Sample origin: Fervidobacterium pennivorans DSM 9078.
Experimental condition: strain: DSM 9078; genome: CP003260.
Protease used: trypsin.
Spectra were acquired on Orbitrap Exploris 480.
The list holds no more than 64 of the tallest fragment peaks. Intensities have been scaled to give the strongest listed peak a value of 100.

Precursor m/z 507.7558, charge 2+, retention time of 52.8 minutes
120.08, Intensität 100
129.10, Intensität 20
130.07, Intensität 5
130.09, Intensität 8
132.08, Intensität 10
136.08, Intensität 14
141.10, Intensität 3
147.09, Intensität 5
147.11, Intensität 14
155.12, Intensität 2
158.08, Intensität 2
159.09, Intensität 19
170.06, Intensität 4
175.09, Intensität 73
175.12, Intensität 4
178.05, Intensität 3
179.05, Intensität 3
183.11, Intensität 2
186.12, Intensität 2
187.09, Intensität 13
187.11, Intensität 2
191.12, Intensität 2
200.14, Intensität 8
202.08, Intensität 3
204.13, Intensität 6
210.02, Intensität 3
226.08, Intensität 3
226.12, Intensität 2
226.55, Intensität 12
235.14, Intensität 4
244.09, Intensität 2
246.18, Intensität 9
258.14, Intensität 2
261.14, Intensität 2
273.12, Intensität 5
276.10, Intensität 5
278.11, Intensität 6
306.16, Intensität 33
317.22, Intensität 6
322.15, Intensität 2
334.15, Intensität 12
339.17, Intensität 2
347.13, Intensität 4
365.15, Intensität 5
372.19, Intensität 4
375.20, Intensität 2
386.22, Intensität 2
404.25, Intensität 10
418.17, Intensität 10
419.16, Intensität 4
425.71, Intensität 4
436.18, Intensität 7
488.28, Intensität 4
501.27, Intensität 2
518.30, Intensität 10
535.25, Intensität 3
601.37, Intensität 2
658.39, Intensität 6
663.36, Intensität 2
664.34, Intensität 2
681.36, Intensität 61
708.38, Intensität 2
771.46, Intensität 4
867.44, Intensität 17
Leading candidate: FWYNSAVK
Conf.: 99%
Modifications: none; Calculated mass: 1013.4971 Da; Bonds covered: 7 of 7; Peptide ends: one end was not made by the enzyme
Assignments: Imm-F at 120.08, y1-H2O at 129.10, y1-NH3 at 130.09, Imm-Y at 136.08, y1 at 147.11, Imm-W at 159.09, int NS at 202.08, y2 at 246.18, int SAV at 258.14, int NSA at 273.12, int YN at 278.11, a2 at 306.16, y3 at 317.22, b2 at 334.15, int YNS-H2O at 347.13, int YNS at 365.15, int NSAV at 372.19, y4 at 404.25, y7-NH3^2+ at 425.71, int YNSA at 436.18, y5-NH3 at 501.27, y5 at 518.30, y6 at 681.36, y7 at 867.44